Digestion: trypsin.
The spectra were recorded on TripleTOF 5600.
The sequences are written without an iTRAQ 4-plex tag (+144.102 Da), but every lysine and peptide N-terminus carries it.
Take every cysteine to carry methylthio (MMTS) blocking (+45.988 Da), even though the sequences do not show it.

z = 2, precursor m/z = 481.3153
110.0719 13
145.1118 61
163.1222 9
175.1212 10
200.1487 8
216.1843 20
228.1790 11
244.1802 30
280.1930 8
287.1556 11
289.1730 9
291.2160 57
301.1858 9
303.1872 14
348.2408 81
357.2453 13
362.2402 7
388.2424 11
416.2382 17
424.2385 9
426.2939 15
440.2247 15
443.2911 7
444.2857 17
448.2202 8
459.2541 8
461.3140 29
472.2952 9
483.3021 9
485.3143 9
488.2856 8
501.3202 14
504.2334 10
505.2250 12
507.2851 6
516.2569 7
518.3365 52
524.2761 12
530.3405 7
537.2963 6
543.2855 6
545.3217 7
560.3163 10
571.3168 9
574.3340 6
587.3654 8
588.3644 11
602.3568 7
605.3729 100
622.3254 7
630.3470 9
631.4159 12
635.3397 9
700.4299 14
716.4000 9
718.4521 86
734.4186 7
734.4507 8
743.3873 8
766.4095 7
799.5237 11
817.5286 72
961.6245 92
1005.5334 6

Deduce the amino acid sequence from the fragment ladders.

The precursor ion (m/z 481.3153, charge 2+) has a neutral mass of 960.616 Da.

y ladder, read from the C-terminal end, beginning with water plus a proton (19.018):
y1 291.2160: +272.1982 = K(+144.10)
y2 348.2408: +57.0248 = G
y3 461.3140: +113.0732 = L/I
y4 518.3365: +57.0225 = G
y5 605.3729: +87.0364 = S
y6 718.4521: +113.0792 = L/I
Last y ion to MH+: 243.17 = V with the terminal +144.10

For the b series, read from the N-terminus and start from a proton (1.007):
b1 244.1802: +243.1729 = V with the terminal +144.10
b3 444.2857: +200.1055 = possibly L/I + S, or T + V
b4 501.3202: +57.0345 = G
(MH+ - H2O) less the final b ion: 442.29 = a gap that this step does not resolve

Spectrum assigned to VLSGLGK (calc. 960.621 Da). The steps do not tell L from I, so the letters chosen there are not shown by the ladders.

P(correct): 99%
Marked peaks: 605.3729: y5, 961.6245: prec, 718.4521: y6, 348.2408: y2, 291.2160: y1, 518.3365: y4, 244.1802: b1, 461.3140: y3, 216.1843: a1, 444.2857: b3, 303.1872: y5^2+, 501.3202: b4, 483.3021: b4-H2O, 587.3654: y5-H2O